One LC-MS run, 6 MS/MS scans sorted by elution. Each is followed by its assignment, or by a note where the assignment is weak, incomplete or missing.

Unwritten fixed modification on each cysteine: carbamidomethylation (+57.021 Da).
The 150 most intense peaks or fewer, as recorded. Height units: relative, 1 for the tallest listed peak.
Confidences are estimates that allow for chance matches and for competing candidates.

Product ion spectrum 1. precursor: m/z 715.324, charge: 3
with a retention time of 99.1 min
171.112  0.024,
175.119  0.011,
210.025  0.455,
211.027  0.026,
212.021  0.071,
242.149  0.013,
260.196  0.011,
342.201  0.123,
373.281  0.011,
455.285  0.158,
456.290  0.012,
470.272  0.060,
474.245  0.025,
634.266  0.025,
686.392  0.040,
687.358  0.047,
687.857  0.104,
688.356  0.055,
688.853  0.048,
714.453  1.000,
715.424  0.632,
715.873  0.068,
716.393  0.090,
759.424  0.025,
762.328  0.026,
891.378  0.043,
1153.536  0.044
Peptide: YRIFNADGSEVEQCGNGAR at M+1 (prob. 90%)
Explained intensity: 5%
Bond coverage: 6 of 18
Labelled peaks: 175.119 (y1), 474.245 (y5), 634.266 (y6), 762.328 (y7), 891.378 (y8), 1153.536 (b10)

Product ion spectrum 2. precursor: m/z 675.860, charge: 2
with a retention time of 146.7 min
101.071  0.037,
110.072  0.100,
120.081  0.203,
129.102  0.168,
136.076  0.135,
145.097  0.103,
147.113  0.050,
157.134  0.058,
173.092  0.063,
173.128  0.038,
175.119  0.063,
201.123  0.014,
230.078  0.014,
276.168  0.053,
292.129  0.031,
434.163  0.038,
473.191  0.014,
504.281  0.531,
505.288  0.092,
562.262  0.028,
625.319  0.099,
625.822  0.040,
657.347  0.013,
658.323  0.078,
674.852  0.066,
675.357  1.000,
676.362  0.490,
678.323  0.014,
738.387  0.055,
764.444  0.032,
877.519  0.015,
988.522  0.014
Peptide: TADNAIFIPPYK at M+1 (prob. 90%)
Explained intensity: 63%
Bond coverage: 4 of 11
Labelled peaks: 147.113 (y1), 504.281 (y4), 877.519 (y7), 173.092 (b2), 129.102 (y1-18), 145.097 (a2), 675.357 (parent^2), 230.078 (int. DN), 120.081 (Imm-F), 136.076 (Imm-Y), 505.288 (y4 iso1)

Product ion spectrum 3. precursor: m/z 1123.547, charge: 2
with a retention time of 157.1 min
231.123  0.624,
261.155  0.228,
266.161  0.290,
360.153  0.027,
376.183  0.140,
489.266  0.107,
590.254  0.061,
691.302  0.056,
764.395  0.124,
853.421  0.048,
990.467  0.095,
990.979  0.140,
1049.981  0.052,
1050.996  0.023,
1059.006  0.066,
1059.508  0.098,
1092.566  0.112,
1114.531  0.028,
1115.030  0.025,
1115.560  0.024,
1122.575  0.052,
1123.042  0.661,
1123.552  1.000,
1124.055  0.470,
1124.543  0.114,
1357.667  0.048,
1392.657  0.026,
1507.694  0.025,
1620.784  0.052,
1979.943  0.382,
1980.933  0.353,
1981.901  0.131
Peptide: KHPFDIDANDGASIFQIDNK at M+1 (prob. 99%)
Explained intensity: 78%
Bond coverage: 11 of 19
Labelled peaks: 261.155 (y2), 376.183 (y3), 489.266 (y4), 764.395 (y6), 1092.566 (y10), 1392.657 (y13), 1507.694 (y14), 1620.784 (y15), 1979.943 (y18), 990.467 (y18^2), 1059.006 (y19^2), 266.161 (b2), 853.421 (b7), 1049.981 (b19^2), 1114.531 (parent-17^2), 1123.042 (parent^2), 360.153 (int. PFD), 1059.508 (y19^2 iso1), 1115.030 (parent-17^2 iso1), 1123.552 (parent^2 iso1), 1124.055 (parent^2 iso2), 1980.933 (y18 iso1)

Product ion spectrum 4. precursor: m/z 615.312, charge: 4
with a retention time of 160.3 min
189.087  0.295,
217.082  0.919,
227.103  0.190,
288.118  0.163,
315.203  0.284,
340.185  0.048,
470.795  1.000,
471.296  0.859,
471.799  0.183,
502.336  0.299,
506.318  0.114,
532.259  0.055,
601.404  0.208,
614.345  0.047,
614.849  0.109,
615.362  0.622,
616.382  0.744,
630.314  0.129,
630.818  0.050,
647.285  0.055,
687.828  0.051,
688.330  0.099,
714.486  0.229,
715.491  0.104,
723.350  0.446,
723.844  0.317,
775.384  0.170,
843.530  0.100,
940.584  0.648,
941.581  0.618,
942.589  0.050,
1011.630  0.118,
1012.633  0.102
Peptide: KALHAFDQVADAWNLKDGNWR at M+3 (prob. 85%)
Explained intensity: 11%
Bond coverage: 6 of 20
Labelled peaks: 532.259 (y4), 647.285 (y5), 775.384 (y6), 630.314 (y10^2), 687.828 (y11^2), 723.350 (y12^2), 630.818 (y10^2 iso1), 688.330 (y11^2 iso1)

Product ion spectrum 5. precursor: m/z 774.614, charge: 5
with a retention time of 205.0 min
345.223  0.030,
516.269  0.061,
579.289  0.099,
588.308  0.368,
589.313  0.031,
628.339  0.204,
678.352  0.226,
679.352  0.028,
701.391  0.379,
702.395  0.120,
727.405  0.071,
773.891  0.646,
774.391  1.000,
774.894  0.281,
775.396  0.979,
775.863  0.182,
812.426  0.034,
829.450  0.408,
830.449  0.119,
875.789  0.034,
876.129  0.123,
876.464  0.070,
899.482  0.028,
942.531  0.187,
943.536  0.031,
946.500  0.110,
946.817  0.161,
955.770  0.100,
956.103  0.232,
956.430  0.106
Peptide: RATSYVPGSIASITHKVDVNTLEQGAASALQLNEIGR at M+2 (prob. 85%)
Explained intensity: 35%
Bond coverage: 8 of 36
Labelled peaks: 345.223 (y3), 588.308 (y5), 701.391 (y6), 829.450 (y7), 942.531 (y8), 579.289 (b5), 678.352 (b6), 875.789 (b25^3), 812.426 (y7-17), 589.313 (y5 iso1), 679.352 (b6 iso1), 702.395 (y6 iso1), 830.449 (y7 iso1), 876.129 (b25^3 iso1), 876.464 (b25^3 iso2), 943.536 (y8 iso1)

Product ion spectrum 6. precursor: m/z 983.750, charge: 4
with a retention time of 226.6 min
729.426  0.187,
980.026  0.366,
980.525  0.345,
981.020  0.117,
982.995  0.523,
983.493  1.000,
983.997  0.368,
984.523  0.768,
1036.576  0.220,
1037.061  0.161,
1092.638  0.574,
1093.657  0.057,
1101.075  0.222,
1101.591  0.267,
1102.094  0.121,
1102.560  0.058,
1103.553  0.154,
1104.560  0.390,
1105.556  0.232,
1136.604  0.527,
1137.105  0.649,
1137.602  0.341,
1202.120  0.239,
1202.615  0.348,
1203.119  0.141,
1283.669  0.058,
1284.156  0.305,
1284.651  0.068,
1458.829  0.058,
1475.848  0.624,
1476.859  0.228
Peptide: FIYVTEQSPEGLYMAEIDTESALVVDDKQRLELK at M+2 (prob. 60%)
Labelled peaks: 980.026 (y17^2), 1036.576 (y18^2), 1101.075 (y19^2), 1136.604 (y20^2), 1202.120 (y21^2), 1283.669 (y22^2), 980.525 (y17^2 iso1), 981.020 (y17^2 iso2), 1137.105 (y20^2 iso1), 1137.602 (y20^2 iso2), 1202.615 (y21^2 iso1), 1203.119 (y21^2 iso2)

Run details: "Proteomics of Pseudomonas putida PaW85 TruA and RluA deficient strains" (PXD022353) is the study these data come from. Organism: Pseudomonas putida KT2440. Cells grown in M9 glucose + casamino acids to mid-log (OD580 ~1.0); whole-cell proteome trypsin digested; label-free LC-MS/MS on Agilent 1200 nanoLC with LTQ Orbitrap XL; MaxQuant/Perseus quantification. Sample details: strain: PaW85 (KT2440 isogenic); material: whole cells; genotype: wild type; medium: M9 glucose + casamino acids; time: mid-log phase. Proteins were digested with trypsin. MS instrument: LTQ Orbitrap XL.